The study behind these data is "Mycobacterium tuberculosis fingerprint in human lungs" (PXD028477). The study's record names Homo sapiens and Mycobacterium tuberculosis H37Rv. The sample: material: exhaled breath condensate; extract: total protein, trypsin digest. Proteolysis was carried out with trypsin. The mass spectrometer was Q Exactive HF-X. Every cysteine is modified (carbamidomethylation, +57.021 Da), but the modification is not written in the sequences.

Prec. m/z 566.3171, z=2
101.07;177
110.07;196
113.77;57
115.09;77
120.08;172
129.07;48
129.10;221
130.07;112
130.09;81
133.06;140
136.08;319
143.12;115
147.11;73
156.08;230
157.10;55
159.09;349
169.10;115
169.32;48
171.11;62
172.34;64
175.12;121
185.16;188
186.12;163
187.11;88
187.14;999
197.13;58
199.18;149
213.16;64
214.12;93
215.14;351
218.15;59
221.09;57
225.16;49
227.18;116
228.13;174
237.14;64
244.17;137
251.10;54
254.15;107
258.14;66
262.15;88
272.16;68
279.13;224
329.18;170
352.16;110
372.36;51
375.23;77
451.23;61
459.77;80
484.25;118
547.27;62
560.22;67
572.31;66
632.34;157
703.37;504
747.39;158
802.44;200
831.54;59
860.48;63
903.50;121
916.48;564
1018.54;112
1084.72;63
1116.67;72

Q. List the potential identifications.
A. LTGITVDDVAK
Certainty: fairly confident

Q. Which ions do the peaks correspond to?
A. 187.14 -> a2, 215.14 -> b2, 129.10 -> y1-H2O, 747.39 -> y7, 244.17 -> a3, 1018.54 -> y10, 254.15 -> b3-H2O, 130.09 -> y1-NH3, 147.11 -> y1, 272.16 -> b3, 860.48 -> y8, 547.27 -> y5, 218.15 -> y2, 197.13 -> b2-H2O
Apparently also in the isolation window: TLNVAQELSR [z=2] - 175.12 -> y1, 262.15 -> y2, 329.18 -> b3, 375.23 -> y3, 632.34 -> y5, 703.37 -> y6, 802.44 -> y7, 916.48 -> y8